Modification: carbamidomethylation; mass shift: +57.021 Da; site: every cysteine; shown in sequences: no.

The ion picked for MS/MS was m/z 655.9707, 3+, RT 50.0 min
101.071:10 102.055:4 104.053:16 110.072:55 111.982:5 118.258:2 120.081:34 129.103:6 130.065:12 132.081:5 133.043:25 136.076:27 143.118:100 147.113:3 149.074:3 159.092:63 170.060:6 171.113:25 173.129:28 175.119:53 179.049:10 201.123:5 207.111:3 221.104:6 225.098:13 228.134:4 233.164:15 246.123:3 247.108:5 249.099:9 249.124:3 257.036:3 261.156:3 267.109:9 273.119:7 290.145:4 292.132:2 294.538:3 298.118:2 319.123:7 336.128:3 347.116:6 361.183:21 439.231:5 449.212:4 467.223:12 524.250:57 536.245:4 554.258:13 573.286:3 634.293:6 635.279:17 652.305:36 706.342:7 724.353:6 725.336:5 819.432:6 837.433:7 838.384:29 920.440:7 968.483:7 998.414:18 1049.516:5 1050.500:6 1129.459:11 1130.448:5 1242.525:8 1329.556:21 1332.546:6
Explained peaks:
175.119: y1 +R
290.145: y2 +D
361.183: y3 +A
524.250: y4 +Y
652.305: y5 +Q
838.384: y6 +W
998.414: y7 +C
1129.459: y8 +M
1242.525: y9 +I
1329.556: y10 +S
171.113: b2 +AV
724.353: b7
837.433: b8 +I
968.483: b9 +M
273.119: y2-NH3
634.293: y5-H2O
635.279: y5-NH3
706.342: b7-H2O
819.432: b8-H2O
143.118: a2
173.129: int(SI-CO)
201.123: int(SI)
225.098: int(HS)
249.099: int(EH-H2O)
267.109: int(EH)
292.132: int(QY)
319.123: int(CW-CO)
347.116: int(CW)
467.223: int(SIEH)
101.071: Imm-Q
102.055: Imm-E
104.053: Imm-M
110.072: Imm-H
133.043: Imm-C(cam)
136.076: Imm-Y
159.092: Imm-W
Best match: AVSIEHSIMCWQYADR [secure, 99%]
Formula: C85H128N24O26S2
Calculated mass: 1964.8873 Da
Error: +1.5 ppm
Cleavages seen: 11 of 15
Protein match: Glutamate mutase epsilon subunit (glmE, S6A3L8)
Residues: 184-199
Order taken from the database: A1-V2, S3-H6

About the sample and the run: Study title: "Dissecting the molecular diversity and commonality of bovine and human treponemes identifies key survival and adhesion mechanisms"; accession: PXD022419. Sample details: organism: Treponema pedis; material: cell pellet. The digestion used trypsin. Source instrument: Q Exactive.